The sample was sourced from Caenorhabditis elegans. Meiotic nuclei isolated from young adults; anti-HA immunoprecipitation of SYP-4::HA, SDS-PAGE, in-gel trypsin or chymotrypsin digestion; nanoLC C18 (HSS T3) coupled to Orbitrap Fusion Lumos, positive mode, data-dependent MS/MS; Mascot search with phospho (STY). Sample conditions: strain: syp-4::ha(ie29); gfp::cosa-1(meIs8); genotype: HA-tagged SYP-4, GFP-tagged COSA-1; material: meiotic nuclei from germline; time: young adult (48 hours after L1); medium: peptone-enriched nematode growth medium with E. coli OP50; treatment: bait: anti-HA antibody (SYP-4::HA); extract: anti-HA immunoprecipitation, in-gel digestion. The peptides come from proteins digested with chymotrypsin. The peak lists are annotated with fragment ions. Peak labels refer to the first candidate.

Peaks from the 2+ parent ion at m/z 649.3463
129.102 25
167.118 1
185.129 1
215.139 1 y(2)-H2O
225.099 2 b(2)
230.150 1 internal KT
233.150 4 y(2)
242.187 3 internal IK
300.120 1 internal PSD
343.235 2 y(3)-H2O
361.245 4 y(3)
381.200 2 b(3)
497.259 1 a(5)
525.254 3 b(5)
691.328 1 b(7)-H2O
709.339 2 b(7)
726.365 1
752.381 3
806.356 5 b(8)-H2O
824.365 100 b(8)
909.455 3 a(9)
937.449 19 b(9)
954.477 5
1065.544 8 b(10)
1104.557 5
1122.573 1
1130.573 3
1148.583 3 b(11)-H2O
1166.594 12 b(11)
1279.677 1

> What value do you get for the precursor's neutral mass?
Mass (neutral) 1296.678 Da, computed as (m/z − 1.00728) × 2.

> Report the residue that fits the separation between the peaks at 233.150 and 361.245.
The residue matching the gap of 128.095 is lysine (K), residue mass 128.095.

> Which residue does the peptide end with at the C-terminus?
Leucine or isoleucine, symbol L/I.

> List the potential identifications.
* SHRGSPSDIKTL (99%)

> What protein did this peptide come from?
Galectin (lec-5, G5EFI4), residues 284 to 295.

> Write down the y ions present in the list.
y2 and y3.

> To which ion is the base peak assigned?
The peak at m/z 824.365 is b(8): the first 8 residues (SHRGSPSD), charge 1+.

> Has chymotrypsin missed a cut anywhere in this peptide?
No, none.